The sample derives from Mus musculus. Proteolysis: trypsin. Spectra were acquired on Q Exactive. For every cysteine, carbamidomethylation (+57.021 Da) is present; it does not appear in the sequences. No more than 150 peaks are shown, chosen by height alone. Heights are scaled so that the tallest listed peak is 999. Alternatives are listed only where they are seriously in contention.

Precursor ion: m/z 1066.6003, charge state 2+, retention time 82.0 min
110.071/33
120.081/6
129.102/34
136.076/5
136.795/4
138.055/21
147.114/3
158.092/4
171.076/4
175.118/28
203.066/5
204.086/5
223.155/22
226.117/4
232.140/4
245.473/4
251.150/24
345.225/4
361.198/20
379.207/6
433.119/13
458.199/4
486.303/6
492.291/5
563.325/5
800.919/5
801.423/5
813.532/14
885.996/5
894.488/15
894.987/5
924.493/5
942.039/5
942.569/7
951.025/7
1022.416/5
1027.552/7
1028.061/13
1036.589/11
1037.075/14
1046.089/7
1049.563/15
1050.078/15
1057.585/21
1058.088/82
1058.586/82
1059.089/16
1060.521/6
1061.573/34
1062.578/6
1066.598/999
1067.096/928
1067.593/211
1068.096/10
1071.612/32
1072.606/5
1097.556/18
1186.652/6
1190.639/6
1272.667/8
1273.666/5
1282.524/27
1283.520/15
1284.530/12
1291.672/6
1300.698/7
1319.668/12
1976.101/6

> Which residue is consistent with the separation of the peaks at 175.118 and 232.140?
The observed gap, 57.022, agrees with the residue mass of glycine (G), 57.021.

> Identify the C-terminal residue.
Arginine, written R.

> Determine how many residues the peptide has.
18 amino acid residues.

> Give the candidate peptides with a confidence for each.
{"HLQLAIRNDEELNKLLGR": 0.99}

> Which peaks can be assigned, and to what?
ion	m/z
y1	175.118
y2	232.140
y3	345.225
y7	813.532
y8	942.569
y9	1071.612
y10	1186.652
y11	1300.698
b2	251.150
b3	379.207
b4	492.291
b5	563.325
b9	1061.573
b10	1190.639
b11	1319.668
b15^2	894.488
b16^2	951.025
y1-NH3	158.092
b3-H2O	361.198
b16-H2O^2	942.039
a2	223.155
a11	1291.672
parent-H2O^2	1057.585
parent-NH3^2	1058.088
parent^2	1066.598
immonium H	110.071
b15^2 13C	894.987
parent-NH3^2 13C	1058.586
parent-NH3^2 13C2	1059.089
b9 13C	1062.578
parent^2 13C	1067.096
parent^2 13C2	1067.593
parent^2 13C3	1068.096
y9 13C	1072.606